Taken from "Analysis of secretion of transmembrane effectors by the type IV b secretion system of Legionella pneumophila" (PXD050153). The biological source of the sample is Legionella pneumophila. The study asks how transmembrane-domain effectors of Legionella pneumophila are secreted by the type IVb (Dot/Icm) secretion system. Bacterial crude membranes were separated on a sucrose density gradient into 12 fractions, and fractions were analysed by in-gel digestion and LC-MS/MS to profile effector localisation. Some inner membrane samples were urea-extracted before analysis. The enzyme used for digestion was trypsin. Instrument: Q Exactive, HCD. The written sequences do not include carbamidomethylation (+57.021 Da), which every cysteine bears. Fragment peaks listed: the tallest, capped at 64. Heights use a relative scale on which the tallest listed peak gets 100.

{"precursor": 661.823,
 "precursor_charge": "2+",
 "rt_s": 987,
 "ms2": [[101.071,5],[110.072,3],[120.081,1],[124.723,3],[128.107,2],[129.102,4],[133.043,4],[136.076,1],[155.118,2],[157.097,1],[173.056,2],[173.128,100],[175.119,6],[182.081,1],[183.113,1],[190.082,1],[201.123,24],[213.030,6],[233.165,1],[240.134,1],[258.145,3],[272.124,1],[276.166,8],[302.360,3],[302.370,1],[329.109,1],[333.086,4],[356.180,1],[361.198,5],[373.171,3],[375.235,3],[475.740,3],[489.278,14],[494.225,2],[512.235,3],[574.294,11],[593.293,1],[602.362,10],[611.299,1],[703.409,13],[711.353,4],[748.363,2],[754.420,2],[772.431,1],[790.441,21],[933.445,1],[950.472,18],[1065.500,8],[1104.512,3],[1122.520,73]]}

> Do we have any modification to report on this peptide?
No, there is none to report.

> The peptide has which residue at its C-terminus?
Residue: arginine (R).

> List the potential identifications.
TVGDCSTINVTR
ID confidence: 99%
Could also be: -

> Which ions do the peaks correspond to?
y1	175.12
y2	276.17
y3	375.24
y4	489.28
y5	602.36
y6	703.41
y7	790.44
y8	950.47
y8^2	475.74
y9	1065.50
y10	1122.52
y11^2	611.30
b2	201.12
b3	258.15
b4	373.17
y7-H2O	772.43
y8-NH3	933.45
y10-H2O	1104.51
b2-H2O	183.11
b3-H2O	240.13
a2	173.13
int. VG-CO	129.10
int. VG	157.10
int. GD	173.06
int. VGD	272.12
int. GDC	333.09
Imm-C(cam)	133.04

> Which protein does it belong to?
Phosphocholine hydrolase Lem3 (lem3, Q5ZXN5), residues 391 to 402.

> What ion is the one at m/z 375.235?
The peak at m/z 375.235 belongs to y3, i.e. the last 3 residues (VTR), charge 1+.

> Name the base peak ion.
m/z 173.128 is labelled a2, which refers to the first 2 residues (TV), charge 1+, minus CO.

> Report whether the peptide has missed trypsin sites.
It has none.